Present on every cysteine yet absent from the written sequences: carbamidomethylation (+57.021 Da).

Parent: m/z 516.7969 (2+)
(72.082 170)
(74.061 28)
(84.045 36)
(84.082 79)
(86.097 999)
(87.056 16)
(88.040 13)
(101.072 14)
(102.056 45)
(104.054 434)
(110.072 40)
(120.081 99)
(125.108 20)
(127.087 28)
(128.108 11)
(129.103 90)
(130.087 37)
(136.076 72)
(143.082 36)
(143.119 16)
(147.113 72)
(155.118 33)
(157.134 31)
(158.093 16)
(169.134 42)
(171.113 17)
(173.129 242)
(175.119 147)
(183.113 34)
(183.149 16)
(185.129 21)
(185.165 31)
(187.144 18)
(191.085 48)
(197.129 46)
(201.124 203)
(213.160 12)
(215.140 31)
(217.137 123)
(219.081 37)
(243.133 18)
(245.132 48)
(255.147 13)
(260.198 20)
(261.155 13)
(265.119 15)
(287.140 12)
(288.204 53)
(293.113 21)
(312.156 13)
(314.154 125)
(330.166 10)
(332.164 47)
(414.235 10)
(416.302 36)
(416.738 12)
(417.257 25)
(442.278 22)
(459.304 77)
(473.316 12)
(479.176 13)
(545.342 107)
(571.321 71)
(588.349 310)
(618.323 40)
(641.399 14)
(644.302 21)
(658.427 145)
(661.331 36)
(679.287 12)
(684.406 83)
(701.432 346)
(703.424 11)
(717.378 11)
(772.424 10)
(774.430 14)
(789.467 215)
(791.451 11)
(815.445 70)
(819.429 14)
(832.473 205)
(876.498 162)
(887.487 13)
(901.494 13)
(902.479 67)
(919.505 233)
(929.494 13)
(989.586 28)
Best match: LSMLEK[+43.0058]LR [90%]
Calculated monoisotopic mass: 1031.5798 Da | Precursor error: -0.5 ppm | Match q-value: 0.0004 | Measured neutral mass: 1031.579 Da | Order taken from the database: none
Peak annotations:
84.045  E-H2O immonium
86.097  L/I immonium
102.056  E immonium
104.054  M immonium
158.093  y1-NH3
173.129  a2
175.119  y1
183.113  b2-H2O
191.085  internal-SM-CO
201.124  b2
215.140  internal-LE-CO
217.137  internal-ML-CO
219.081  internal-SM
243.133  internal-LE
245.132  internal-ML
288.204  y2
314.154  b3-H2O
332.164  b3
414.235  internal-LEK[+43.0058]
416.738  y6++
442.278  y3-NH3
459.304  y3
571.321  y4-NH3
588.349  y4
684.406  y5-NH3
701.432  y5
815.445  y6-NH3
832.473  y6
901.494  y7-H2O
902.479  y7-NH3
919.505  y7

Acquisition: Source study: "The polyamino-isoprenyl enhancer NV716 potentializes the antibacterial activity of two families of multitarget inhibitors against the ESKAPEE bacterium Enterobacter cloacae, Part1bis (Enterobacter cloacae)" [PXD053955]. Sample organism: Enterobacter cloacae. Sample details: strain: ATCC 23355; material: cell lysate; extract: streptavidin enrichment of click-labelled proteins. The protein sample was treated with trypsin for digestion. The measurements were made on Q Exactive Plus. Fragment peaks have been charge-reduced to 1+ wherever their charge could be determined.